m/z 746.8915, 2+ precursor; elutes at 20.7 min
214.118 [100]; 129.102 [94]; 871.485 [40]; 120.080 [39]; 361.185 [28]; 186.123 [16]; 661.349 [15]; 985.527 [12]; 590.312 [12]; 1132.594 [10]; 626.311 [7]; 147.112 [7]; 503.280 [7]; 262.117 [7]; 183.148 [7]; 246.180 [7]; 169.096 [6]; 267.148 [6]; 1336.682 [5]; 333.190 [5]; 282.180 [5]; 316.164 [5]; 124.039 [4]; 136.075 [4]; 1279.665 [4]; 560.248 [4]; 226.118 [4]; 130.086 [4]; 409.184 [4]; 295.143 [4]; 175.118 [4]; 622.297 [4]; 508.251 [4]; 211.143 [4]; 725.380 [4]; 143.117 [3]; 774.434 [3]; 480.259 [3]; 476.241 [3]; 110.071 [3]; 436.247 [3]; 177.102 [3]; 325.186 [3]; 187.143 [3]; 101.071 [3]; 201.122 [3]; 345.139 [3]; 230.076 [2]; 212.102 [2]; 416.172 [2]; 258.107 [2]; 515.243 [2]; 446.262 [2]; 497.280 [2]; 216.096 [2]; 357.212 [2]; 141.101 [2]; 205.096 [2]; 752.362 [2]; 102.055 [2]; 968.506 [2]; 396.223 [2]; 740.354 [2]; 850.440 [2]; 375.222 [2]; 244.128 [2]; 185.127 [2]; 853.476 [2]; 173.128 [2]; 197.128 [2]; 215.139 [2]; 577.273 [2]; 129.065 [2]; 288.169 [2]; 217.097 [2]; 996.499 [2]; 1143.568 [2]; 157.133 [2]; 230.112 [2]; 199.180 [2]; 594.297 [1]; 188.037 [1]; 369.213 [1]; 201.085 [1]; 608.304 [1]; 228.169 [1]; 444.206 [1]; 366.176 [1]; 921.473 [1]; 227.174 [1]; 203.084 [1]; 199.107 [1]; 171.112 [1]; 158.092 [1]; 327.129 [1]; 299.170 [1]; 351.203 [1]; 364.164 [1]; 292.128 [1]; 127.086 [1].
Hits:
* [Carbamidomethyl]-VGFFNPIASGAEVK, 0.90
PTMs: carbamidomethylation on the N-terminus | Calculated mass: 1491.7722 Da | Precursor mass error: -2.5 ppm | Share of listed intensity explained: 82% | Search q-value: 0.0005 | Measured neutral mass: 1491.768 Da | Order not shown by the fragments: none
Peak annotations:
ion	m/z
internal GA-CO	101.071
E immonium	102.055
F immonium	120.080
internal GA	129.065
a1+	129.102
y1-NH3+	130.086
y1+	147.112
internal IA-CO	157.133
internal GF-CO	177.102
internal PI-CO	183.148
internal IA	185.127
a2+	186.123
internal AE	201.085
internal GF	205.096
internal PI	211.143
internal NP	212.102
b2+	214.118
internal ASG	216.096
y2-H2O+	228.169
y2+	246.180
internal GAE	258.107
internal FN	262.117
internal FF-CO	267.148
internal PIA	282.180
internal FF	295.143
internal NPI	325.186
a3+	333.190
internal SGAE	345.139
y3-H2O+	357.212
b3+	361.185
internal PIAS	369.213
y3+	375.222
internal NPIA	396.223
internal FFN	409.184
y9++	436.247
y4+	446.262
a4+	480.259
y5+	503.280
b4+	508.251
y6+	590.312
a5+	594.297
b5+	622.297
y7+	661.349
y8+	774.434
y9-H2O+	853.476
y9+	871.485
y10-NH3+	968.506
y10+	985.527
y11+	1132.594
y12+	1279.665
y13+	1336.682

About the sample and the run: Digestion was done with trypsin. The fragmentation method was HCD, and the measurements were made on Q Exactive HF.